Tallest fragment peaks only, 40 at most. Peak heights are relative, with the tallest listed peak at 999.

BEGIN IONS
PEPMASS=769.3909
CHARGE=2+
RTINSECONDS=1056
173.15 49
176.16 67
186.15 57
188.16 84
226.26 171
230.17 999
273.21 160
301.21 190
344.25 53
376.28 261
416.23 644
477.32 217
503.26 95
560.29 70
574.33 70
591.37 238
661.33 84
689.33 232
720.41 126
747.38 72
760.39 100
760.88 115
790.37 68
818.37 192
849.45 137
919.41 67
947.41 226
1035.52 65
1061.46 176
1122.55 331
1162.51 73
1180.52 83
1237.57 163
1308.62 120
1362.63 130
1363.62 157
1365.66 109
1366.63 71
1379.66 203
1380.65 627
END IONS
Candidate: (+229.16)-ADSGEEENTK(+229.16)
Probability: 99%
Alternatives: none in contention
Modifications: a TMT 6/10/11-plex tag on the N-terminus and a TMT 6/10/11-plex tag on K10 | Elemental formula: C57[13C]8H106N14[15N]2O26 | Monoisotopic mass: 1536.7673 Da | Matched intensity: 70% | Backbone bonds with an ion: 9 of 9 | Measured neutral mass: 1536.767 Da | Order taken from the database: none
Fragment annotation: {"whole tag": 230.17, "a1": 273.21, "b1": 301.21, "y1": 376.28, "b2": 416.23, "y2": 477.32, "b3": 503.26, "b4": 560.29, "y3-NH3": 574.33, "y3": 591.37, "a5": 661.33, "b5": 689.33, "y4": 720.41, "prec-H2O++": 760.39, "prec-NH3++": 760.88, "a6": 790.37, "b6": 818.37, "y5": 849.45, "b7": 947.41, "y7": 1035.52, "b8": 1061.46, "y8": 1122.55, "b9": 1162.51, "y9": 1237.57}

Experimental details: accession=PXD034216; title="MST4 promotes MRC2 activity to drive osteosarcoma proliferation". The analysed material came from Homo sapiens. Cleavage enzyme: trypsin. Acquisition details: instrument Orbitrap Fusion, fragmentation HCD.